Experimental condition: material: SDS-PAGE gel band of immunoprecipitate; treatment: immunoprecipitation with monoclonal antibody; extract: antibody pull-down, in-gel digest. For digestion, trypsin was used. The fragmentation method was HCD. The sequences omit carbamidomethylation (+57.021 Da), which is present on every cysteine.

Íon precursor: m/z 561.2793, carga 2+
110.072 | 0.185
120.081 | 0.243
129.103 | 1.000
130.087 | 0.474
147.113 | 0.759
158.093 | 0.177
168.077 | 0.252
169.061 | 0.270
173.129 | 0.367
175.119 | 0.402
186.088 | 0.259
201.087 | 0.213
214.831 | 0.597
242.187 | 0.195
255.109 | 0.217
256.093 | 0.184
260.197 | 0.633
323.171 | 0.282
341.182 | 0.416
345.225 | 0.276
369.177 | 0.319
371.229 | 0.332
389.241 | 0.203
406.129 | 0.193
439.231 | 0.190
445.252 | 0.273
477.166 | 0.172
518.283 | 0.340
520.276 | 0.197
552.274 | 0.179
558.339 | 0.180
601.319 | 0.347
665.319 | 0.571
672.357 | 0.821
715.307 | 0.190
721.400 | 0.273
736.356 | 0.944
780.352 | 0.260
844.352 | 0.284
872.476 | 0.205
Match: QGSLAM[Oxidation]EELK
Estimated confidence: 99%
Mods: oxidation on M6
Elemental formula: C46H80N12O18S
Mass error: +0.6 ppm
Share of listed intensity explained: 70%
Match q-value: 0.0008
Measured neutral mass: 1120.544 Da
Order taken from the database: Q1-G2, S3-L4
Fragment ions:
110.072 | 0.185 = n/a
120.081 | 0.243 = n/a
129.103 | 1.000 = y1-H2O
130.087 | 0.474 = y1-NH3
147.113 | 0.759 = y1
158.093 | 0.177 = a2
168.077 | 0.252 = b2-H2O
169.061 | 0.270 = b2-NH3
173.129 | 0.367 = n/a
175.119 | 0.402 = n/a
186.088 | 0.259 = b2
201.087 | 0.213 = n/a
214.831 | 0.597 = n/a
242.187 | 0.195 = y2-H2O
255.109 | 0.217 = b3-H2O
256.093 | 0.184 = b3-NH3
260.197 | 0.633 = y2
323.171 | 0.282 = n/a
341.182 | 0.416 = n/a
345.225 | 0.276 = n/a
369.177 | 0.319 = b4-NH3
371.229 | 0.332 = y3-H2O
389.241 | 0.203 = y3
406.129 | 0.193 = int(M[Oxidation]EE)
439.231 | 0.190 = b5-H2O
445.252 | 0.273 = n/a
477.166 | 0.172 = int(AM[Oxidation]EE)
518.283 | 0.340 = y4
520.276 | 0.197 = n/a
552.274 | 0.179 = p-H2O(2+)
558.339 | 0.180 = n/a
601.319 | 0.347 = y5-CH4SO
665.319 | 0.571 = y5
672.357 | 0.821 = y6-CH4SO
715.307 | 0.190 = b7-H2O
721.400 | 0.273 = n/a
736.356 | 0.944 = y6
780.352 | 0.260 = n/a
844.352 | 0.284 = b8-H2O
872.476 | 0.205 = y8-CH4SO